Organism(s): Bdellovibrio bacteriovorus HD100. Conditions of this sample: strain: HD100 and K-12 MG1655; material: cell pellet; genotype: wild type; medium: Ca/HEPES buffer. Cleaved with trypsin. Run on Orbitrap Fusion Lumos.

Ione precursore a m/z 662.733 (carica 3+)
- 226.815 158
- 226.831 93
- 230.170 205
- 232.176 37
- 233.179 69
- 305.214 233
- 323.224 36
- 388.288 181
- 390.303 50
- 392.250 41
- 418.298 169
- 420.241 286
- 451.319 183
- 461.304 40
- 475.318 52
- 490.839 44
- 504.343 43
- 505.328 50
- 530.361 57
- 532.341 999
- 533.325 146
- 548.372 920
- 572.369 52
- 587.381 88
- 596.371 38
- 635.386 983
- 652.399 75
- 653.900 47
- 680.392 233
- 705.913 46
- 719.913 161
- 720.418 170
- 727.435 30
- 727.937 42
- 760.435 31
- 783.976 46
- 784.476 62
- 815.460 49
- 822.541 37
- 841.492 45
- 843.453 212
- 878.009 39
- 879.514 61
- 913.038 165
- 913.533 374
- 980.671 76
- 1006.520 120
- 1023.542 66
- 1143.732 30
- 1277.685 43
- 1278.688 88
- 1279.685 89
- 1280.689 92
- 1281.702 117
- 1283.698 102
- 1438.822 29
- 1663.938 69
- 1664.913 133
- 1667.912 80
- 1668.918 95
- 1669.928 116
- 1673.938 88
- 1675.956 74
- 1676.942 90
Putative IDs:
1. (+304.21)-DLFYYK(+304.21)PK(+304.21) (almost certain, 99%)
Modifications: a TMTpro tag on the N-terminus, a TMTpro tag on K6 and a TMTpro tag on K8 | Chemical formula: C78[13C]21H151N13[15N]6O22 | Calculated monoisotopic mass: 1985.1808 Da | Backbone bonds with an ion: 7 of 7 | Protein: DUF58 domain-containing protein (Bd2796, Q6MJI1) | Position in protein: 149-156 | Neutral mass: 1985.177 Da | Order not fixed by the main ion series: none
Identified fragments:
451.319  y1
548.372  y2
980.671  y3
490.839  y3 2+
1143.732  y4
572.369  y4 2+
653.900  y5 2+
727.435  y6 2+
783.976  y7 2+
420.241  b1
533.325  b2
680.392  b3
843.453  b4
1006.520  b5
1438.822  b6
719.913  b6 2+
530.361  y2-H2O
392.250  a1
505.328  a2
652.399  a3
815.460  a4
305.214  whole tag
720.418  b6 2+ iso1
727.937  y6 2+ iso1
784.476  y7 2+ iso1